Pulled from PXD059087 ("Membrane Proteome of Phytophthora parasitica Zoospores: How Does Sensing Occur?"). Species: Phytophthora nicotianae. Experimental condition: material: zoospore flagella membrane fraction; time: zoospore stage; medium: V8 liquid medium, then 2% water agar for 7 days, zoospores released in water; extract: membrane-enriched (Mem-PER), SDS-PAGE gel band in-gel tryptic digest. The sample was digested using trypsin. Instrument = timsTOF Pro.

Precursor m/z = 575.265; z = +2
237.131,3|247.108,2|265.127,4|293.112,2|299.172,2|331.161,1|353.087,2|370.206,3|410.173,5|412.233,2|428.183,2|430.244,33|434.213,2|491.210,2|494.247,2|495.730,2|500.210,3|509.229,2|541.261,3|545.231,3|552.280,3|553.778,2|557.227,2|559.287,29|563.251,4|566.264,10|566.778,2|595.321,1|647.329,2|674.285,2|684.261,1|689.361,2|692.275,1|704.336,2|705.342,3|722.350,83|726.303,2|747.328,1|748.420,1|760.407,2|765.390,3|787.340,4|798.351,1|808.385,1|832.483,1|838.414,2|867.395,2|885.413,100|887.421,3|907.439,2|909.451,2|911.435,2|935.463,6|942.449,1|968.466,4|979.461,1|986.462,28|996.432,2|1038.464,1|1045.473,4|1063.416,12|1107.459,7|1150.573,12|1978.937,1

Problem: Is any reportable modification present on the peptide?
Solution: None to report.

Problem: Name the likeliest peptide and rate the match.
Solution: YTYYEPASR
Confidence: 99%

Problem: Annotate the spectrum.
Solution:
247.11 → b2-H2O
293.11 → int(YE)
410.17 → b3-H2O
412.23 → y4-H2O
428.18 → b3
430.24 → y4
557.23 → int(TYYE)
559.29 → y5
566.26 → prec-H2O^2
704.34 → y6-H2O
722.35 → y6
867.40 → y7-H2O
885.41 → y7
986.46 → y8

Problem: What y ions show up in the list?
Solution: y4, y5, y6, y7 and y8.

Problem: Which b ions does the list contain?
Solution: b3.